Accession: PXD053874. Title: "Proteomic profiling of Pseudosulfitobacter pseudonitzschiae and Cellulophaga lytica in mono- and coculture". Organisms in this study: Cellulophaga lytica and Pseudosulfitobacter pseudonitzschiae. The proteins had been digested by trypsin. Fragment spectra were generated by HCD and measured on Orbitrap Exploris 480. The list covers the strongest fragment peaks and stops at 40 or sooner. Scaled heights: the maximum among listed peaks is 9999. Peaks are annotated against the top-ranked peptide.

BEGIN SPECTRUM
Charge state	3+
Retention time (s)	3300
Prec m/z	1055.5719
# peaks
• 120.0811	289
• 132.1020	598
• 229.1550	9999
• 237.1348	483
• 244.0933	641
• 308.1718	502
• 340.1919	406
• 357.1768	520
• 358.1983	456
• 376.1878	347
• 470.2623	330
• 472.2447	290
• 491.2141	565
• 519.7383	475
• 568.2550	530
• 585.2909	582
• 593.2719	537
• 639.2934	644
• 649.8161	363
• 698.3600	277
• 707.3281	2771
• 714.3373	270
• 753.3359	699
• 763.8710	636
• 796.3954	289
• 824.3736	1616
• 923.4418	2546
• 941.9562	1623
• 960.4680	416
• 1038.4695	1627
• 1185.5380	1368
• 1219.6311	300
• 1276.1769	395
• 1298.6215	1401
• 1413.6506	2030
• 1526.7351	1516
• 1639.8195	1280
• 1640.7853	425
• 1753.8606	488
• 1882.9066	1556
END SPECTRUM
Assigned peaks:
1219.6311 y22++
1276.1769 y23++
120.0811 imm F
Best hit: TTLANIIANEIDRPFYTLSAISSGVKDVR (prob. 60%)
Observed mass: 3163.694 Da